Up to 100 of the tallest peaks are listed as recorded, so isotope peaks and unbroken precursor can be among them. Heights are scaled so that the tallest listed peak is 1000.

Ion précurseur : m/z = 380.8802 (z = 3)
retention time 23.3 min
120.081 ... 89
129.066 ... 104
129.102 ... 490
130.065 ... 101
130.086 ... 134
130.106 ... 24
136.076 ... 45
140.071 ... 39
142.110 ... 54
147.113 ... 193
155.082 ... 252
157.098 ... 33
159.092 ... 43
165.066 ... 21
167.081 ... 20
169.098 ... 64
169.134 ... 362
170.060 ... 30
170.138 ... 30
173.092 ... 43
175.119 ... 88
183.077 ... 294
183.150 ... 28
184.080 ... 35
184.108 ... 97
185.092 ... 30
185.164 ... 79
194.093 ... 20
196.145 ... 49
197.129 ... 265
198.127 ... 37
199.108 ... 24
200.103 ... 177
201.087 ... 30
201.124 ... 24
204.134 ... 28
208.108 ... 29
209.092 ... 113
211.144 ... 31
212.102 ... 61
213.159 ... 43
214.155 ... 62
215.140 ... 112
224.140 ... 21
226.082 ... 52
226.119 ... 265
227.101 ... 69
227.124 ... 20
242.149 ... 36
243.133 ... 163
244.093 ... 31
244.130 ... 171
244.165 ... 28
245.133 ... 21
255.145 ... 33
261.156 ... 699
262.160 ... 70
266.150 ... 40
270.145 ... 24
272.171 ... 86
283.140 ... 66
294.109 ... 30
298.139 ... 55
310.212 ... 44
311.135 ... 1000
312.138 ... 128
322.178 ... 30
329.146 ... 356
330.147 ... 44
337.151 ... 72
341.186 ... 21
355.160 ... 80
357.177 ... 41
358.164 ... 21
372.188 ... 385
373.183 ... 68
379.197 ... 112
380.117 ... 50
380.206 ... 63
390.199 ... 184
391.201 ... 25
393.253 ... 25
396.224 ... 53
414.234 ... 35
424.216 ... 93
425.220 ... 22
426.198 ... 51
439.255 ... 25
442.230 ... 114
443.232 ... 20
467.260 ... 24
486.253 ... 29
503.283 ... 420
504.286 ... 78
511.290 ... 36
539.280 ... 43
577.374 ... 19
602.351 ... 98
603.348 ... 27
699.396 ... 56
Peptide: EAQLPVIENK, probability 99%
Mods: none
Monoisotopic mass: 1139.6186 Da
Share of listed intensity explained: 70%
Bonds covered: 8 of 9
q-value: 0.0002
Fragment matches: 147.11 y1 | 261.16 y2 | 390.20 y3 | 503.28 y4 | 602.35 y5 | 201.09 b2 | 329.15 b3 | 442.23 b4 | 539.28 b5 | 129.10 y1-H2O | 130.09 y1-NH3 | 244.13 y2-NH3 | 372.19 y3-H2O | 486.25 y4-NH3 | 183.08 b2-H2O | 311.14 b3-H2O | 424.22 b4-H2O | 173.09 a2 | 414.23 a4 | 511.29 a5 | 169.13 internal-PV-CO | 183.15 internal-LP-CO | 185.16 internal-VI-CO | 197.13 internal-PV | 200.10 internal-AQ | 211.14 internal-LP | 213.16 internal-VI | 214.16 internal-QL-CO | 215.14 internal-IE-CO | 226.08 internal-EN-H2O | 242.15 internal-QL | 243.13 internal-IE | 244.09 internal-EN | 310.21 internal-LPV | 357.18 internal-IEN | 439.26 internal-PVIE | 130.11 y1-H2O M+1 | 170.14 internal-PV-CO M+1 | 184.08 b2-H2O M+1 | 245.13 y2-NH3 M+1 | 262.16 y2 M+1 | 312.14 b3-H2O M+1 | 330.15 b3 M+1 | 391.20 y3 M+1 | 425.22 b4-H2O M+1 | 443.23 b4 M+1 | 504.29 y4 M+1

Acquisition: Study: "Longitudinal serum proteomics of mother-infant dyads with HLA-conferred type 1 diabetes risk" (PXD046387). Sample from Homo sapiens. Sample conditions: material: serum; clinical group: HLA-conferred type 1 diabetes risk; time: time of delivery. Digestion protease: trypsin. The instrument in this experiment was Q Exactive HF; ions were fragmented by HCD.